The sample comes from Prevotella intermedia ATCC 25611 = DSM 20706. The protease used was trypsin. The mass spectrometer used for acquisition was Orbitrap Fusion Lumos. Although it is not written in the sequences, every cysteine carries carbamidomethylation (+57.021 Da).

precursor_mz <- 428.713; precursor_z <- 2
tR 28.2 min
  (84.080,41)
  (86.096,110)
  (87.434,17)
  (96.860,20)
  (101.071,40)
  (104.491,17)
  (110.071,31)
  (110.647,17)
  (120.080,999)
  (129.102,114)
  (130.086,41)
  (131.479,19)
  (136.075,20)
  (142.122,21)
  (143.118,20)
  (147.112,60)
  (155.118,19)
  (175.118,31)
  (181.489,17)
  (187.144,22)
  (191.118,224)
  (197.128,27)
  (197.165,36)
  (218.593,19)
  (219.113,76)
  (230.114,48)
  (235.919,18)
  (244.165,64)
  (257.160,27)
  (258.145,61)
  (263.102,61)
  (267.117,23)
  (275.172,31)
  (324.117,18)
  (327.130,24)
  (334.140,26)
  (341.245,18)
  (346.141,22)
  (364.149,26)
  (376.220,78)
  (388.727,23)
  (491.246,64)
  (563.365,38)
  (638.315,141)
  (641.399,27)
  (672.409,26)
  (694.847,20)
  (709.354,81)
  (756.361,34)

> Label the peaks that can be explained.
84.080 Imm-K-NH3 | 101.071 Imm-Q | 120.080 Imm-F | 129.102 y(1)-H2O | 130.086 y(1)-NH3 | 147.112 y(1) | 191.118 a(2) | 219.113 b(2) | 230.114 int TQ | 257.160 y(2)-H2O | 258.145 y(2)-NH3 | 263.102 int FD | 275.172 y(2) | 334.140 int AFD | 346.141 int FDT-H2O | 364.149 int FDT | 376.220 y(3) | 491.246 y(4) | 638.315 y(5) | 709.354 y(6)

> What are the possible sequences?
FAFDTQK
Match probability: 0.99

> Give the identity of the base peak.
The signal at m/z 120.080 corresponds to Imm-F, namely the immonium ion of phenylalanine.

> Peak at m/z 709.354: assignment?
At m/z 709.354: y(6), corresponding to the last 6 residues (AFDTQK), charge 1+.

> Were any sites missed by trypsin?
No.

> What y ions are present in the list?
y1, y2, y3, y4, y5 and y6.